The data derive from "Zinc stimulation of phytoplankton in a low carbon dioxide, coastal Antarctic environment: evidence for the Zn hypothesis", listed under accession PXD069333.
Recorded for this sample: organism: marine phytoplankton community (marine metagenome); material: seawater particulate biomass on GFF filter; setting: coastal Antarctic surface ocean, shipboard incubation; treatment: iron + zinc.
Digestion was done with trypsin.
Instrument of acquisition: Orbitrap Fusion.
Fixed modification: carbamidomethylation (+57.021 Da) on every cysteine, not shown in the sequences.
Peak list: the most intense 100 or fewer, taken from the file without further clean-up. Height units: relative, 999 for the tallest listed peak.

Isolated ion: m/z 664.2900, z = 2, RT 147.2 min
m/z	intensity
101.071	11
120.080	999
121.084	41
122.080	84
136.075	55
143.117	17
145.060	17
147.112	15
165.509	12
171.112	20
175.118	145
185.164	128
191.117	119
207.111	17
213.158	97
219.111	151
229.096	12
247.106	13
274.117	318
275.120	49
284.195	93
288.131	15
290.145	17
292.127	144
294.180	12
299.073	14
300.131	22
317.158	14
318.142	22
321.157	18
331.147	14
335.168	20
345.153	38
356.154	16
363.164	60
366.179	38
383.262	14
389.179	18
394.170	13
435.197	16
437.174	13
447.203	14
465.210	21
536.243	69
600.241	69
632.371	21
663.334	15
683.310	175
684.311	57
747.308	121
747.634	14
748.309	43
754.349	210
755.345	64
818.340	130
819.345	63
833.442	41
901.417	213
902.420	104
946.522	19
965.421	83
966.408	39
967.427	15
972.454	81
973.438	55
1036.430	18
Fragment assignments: 175.118 y1+ +R | 290.145 y2+ +D | 600.241 y4+ +FM[Dioxidation] | 747.308 y5+ +F | 818.340 y6+ +A | 145.060 b2+ +GS | 292.127 b3+ +F | 363.164 b4+ +A | 274.117 b3-H2O+ | 345.153 b4-H2O+ | 335.168 a4+ | 191.117 int FA-CO | 219.111 int FA | 366.179 int FAF | 120.080 immonium F | 121.084 immonium F iso1 | 275.120 b3-H2O+ iso1 | 748.309 y5+ iso1 | 819.345 y6+ iso1
ID: GSFAFAFFM[Dioxidation]DR
Match probability: 0.90
Mods: dioxidation on M9; Elemental formula: C62H82N14O17S; Cleavages seen: 8 of 10; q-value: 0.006; Neutral mass: 1326.565 Da; Order not fixed by the main ion series: G1-S2, F8-M9